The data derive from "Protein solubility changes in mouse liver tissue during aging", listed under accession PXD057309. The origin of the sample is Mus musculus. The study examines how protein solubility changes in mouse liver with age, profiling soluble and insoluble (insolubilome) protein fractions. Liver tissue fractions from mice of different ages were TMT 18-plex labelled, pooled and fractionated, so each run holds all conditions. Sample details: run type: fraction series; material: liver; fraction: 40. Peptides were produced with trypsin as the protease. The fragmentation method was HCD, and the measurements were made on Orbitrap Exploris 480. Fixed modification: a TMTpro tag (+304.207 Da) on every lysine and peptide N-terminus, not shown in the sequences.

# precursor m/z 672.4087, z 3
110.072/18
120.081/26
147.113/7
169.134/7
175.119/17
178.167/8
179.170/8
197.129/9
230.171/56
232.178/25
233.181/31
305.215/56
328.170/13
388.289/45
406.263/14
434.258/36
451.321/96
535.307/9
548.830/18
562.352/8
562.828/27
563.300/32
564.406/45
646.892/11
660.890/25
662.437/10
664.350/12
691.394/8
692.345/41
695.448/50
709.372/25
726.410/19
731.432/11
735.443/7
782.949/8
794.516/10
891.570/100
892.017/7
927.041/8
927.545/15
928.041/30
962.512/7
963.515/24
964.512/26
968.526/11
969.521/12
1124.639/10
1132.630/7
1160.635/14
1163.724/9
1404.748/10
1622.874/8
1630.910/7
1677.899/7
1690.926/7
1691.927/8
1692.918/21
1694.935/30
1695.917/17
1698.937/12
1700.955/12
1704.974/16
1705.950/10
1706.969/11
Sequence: EEEKPVMLK (firm)
PTMs: only the fixed ones | Mass error: +4.4 ppm | Share of listed intensity explained: 49% | Backbone bonds with an ion: 8 of 8 | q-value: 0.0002 | From protein: Inositol 1,4,5-trisphosphate-gated calcium channel ITPR1 (Itpr1, P11881)
Fragment annotation:
110.072/18 [?]
120.081/26 [?]
147.113/7 [?]
169.134/7 [int. PV-28]
175.119/17 [?]
178.167/8 [?]
179.170/8 [?]
197.129/9 [int. PV]
230.171/56 [?]
232.178/25 [?]
233.181/31 [?]
305.215/56 [whole tag]
328.170/13 [int. PVM]
388.289/45 [?]
406.263/14 [a_1]
434.258/36 [b_1]
451.321/96 [y_1]
535.307/9 [a_2]
548.830/18 [?]
562.352/8 [int. EK]
562.828/27 [b_4(2+)]
563.300/32 [b_2]
564.406/45 [y_2]
646.892/11 [?]
660.890/25 [b_6(2+)]
662.437/10 [y_6(2+)]
664.350/12 [a_3]
691.394/8 [int. EEK]
692.345/41 [b_3]
695.448/50 [y_3]
709.372/25 [?]
726.410/19 [b_7(2+)]
731.432/11 [?]
735.443/7 [?]
782.949/8 [b_8(2+)]
794.516/10 [y_4]
891.570/100 [y_5]
892.017/7 [?]
927.041/8 [?]
927.545/15 [?]
928.041/30 [?]
962.512/7 [?]
963.515/24 [?]
964.512/26 [?]
968.526/11 [?]
969.521/12 [?]
1124.639/10 [b_4]
1132.630/7 [?]
1160.635/14 [?]
1163.724/9 [?]
1404.748/10 [?]
1622.874/8 [?]
1630.910/7 [?]
1677.899/7 [?]
1690.926/7 [?]
1691.927/8 [?]
1692.918/21 [?]
1694.935/30 [?]
1695.917/17 [?]
1698.937/12 [?]
1700.955/12 [?]
1704.974/16 [?]
1705.950/10 [?]
1706.969/11 [?]